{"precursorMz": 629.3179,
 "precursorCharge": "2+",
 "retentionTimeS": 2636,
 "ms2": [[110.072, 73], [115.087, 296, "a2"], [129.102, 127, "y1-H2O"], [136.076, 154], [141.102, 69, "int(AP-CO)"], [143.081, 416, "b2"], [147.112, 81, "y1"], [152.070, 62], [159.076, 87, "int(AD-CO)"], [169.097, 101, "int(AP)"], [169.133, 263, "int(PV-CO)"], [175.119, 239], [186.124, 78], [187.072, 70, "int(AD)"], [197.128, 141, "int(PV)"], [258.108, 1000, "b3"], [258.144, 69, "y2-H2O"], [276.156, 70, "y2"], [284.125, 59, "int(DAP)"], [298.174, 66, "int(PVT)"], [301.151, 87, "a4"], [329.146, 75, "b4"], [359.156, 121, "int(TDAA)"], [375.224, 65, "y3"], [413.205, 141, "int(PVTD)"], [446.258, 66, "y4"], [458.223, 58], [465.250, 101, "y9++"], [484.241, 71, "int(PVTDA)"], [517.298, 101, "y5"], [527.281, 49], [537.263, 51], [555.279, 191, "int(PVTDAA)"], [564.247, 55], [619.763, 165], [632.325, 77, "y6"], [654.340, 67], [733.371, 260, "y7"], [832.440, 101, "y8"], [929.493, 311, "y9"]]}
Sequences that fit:
1) AADAPVTDAAVEK: almost certain, 99%
Chemical formula: C53H88N14O21 | Theoretical neutral mass: 1256.6248 Da | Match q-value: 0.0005 | Cleavage: one end was not made by the enzyme | Residues the ladder does not order: none

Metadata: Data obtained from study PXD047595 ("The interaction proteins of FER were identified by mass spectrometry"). The sample was prepared from Arabidopsis thaliana. Sample details: genotype: FER-GFP transgenic; treatment: FER-GFP pull-down. The peptides come from proteins digested with trypsin. How were the spectra acquired? On Q Exactive Plus, using HCD.